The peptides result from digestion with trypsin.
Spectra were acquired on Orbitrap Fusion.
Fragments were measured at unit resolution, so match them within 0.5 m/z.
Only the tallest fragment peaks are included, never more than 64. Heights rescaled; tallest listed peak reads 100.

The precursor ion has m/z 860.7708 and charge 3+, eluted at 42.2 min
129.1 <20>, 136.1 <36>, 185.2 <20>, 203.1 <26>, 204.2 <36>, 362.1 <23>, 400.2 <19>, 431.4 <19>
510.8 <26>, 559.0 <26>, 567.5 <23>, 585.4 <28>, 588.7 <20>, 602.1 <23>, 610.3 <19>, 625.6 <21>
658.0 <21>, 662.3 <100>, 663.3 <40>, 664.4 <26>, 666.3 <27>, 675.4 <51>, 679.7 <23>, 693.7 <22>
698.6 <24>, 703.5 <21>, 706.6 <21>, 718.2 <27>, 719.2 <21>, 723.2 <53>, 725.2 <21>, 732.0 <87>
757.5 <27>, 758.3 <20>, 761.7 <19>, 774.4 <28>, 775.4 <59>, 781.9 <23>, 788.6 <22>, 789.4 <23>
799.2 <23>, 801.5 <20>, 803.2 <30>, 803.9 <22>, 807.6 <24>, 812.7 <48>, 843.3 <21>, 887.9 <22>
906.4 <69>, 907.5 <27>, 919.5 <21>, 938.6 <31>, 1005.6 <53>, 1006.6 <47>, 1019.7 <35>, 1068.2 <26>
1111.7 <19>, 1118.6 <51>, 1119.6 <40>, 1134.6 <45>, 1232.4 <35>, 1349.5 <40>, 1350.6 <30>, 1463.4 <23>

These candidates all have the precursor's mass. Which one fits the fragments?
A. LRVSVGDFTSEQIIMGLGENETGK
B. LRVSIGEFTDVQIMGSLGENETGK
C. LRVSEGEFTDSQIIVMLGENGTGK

The answer is C, LRVSEGEFTDSQIIVMLGENGTGK.

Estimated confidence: confident, 99%
Ion assignments: y1-H2O 129.1; b3++ 185.2; y2 204.2; y4 362.1; b5 585.4; y7 662.3; y7 13C 663.3; b12-H2O++ 666.3; b12++ 675.4; b13++ 732.0; y8 775.4; y15++ 781.9; b14++ 788.6; y9 906.4; y9 13C 907.5; y10 1005.6; b9 1019.7; y11 1118.6; y11 13C 1119.6; b10 1134.6; b12 1349.5; b12 13C 1350.6